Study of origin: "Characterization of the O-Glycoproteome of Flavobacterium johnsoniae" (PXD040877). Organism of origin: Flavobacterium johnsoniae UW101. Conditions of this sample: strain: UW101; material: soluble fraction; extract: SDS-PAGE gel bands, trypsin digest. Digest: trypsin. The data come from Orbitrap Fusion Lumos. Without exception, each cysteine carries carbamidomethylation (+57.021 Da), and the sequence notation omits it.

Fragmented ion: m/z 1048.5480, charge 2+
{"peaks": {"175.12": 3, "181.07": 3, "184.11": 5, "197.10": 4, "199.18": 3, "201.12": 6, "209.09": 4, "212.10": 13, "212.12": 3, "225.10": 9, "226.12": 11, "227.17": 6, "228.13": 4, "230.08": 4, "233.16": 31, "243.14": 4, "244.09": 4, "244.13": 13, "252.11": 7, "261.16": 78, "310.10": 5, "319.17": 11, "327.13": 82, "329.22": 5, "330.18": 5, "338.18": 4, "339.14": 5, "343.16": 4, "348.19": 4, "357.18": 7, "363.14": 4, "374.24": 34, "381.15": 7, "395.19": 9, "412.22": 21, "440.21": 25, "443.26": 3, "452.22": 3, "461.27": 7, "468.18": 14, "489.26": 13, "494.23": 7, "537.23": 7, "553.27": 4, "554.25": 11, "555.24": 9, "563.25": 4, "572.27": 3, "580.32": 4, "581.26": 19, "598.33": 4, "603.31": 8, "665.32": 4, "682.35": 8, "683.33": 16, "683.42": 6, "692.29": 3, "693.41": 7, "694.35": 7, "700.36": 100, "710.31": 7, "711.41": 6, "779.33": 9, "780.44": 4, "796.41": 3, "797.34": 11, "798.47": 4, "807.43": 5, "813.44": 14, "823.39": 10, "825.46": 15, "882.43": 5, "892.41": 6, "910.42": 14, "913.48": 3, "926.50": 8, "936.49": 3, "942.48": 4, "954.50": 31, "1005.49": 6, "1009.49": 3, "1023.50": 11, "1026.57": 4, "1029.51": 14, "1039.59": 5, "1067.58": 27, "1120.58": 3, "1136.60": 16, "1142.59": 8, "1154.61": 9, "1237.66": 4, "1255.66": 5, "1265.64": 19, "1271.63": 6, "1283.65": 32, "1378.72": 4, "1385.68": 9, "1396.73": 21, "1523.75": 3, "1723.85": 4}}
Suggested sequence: FLILSHNEISEIPNDINK (confidence 0.95)
Modifications: none
Error: -6.4 ppm
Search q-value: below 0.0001
Source protein: Uncharacterized protein (Fjoh_1227, A5FKL4)
Species: Flavobacterium johnsoniae
Neutral mass: 2095.081 Da
Residues whose order the peaks leave open: F1-L2, L4-H6, D15-K18
Fragment ions: 700.36 (y6), 327.13 (internal-PND), 261.16 (b2), 374.24 (b3), 1283.65 (b11), 954.50 (b8), 233.16 (a2), 1067.58 (b9), 440.21 (internal-IPND), 1396.73 (b12), 1265.64 (b11-H2O), 683.33 (y6-NH3), 1136.60 (b10-H2O), 825.46 (b7), 468.18 (internal-SHNE), 1029.51 (y9), 813.44 (y7), 489.26 (y4), 244.13 (y2-NH3), 212.10 (internal-PN), 554.25 (internal-PNDIN), 1154.61 (b10), 225.10 (internal-SH), 1385.68 (y12), 1142.59 (y10), 682.35 (y6-H2O), 603.31 (y5), 926.50 (a8), 381.15 (internal-HNE), 252.11 (internal-HN), 693.41 (b6-H2O), 494.23 (internal-HNEI), 357.18 (internal-NEI), 683.42 (a6), 227.17 (internal-LI), 201.12 (internal-LS), 1271.63 (y11), 711.41 (b6), 807.43 (b7-H2O), 1255.66 (a11), 184.11 (internal-PN-CO), 1039.59 (a9), 339.14 (internal-SHN), 228.13 (internal-IN), 1378.72 (b12-H2O), 243.14 (b2-H2O), 363.14 (internal-HNE-H2O), 244.09 (internal-NE), 338.18 (internal-LSH), 230.08 (internal-ND), 197.10 (internal-SH-CO), 942.48 (y8), 343.16 (internal-NDI), 199.18 (internal-LI-CO), 452.22 (internal-LSHN), 936.49 (b8-H2O), 796.41 (y7-NH3)